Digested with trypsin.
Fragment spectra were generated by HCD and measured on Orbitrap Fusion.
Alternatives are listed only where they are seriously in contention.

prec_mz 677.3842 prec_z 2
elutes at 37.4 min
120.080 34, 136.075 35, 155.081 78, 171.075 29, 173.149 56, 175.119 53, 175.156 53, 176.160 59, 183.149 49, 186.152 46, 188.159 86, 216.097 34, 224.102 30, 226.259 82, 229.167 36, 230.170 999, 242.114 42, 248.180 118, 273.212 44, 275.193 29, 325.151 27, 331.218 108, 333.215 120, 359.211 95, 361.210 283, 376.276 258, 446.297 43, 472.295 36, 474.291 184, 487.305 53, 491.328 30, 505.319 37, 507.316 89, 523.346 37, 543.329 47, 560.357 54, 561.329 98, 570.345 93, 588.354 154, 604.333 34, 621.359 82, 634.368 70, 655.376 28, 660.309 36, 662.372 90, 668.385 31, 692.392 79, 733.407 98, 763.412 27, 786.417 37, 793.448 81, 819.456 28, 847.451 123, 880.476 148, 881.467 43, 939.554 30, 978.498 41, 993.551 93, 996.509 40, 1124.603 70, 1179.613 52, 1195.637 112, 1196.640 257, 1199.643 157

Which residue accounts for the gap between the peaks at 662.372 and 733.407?
Difference 71.035, in line with alanine (A) (residue mass 71.037).

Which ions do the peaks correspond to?
y1 at 376.276, y2 at 507.316, y3 at 621.359, y4 at 692.392, y5 at 793.448, y6 at 880.476, y7 at 993.551, b1 at 361.210, b2 at 474.291, b3 at 561.329, b4 at 662.372, b5 at 733.407, b6 at 847.451, b7 at 978.498, y3-NH3 at 604.333, a1 at 333.215, a2 at 446.297, a6 at 819.456, precursor-H2O 2+ at 668.385, whole tag at 230.170

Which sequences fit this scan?
(tmt)-MLSTANMK(tmt) (99%)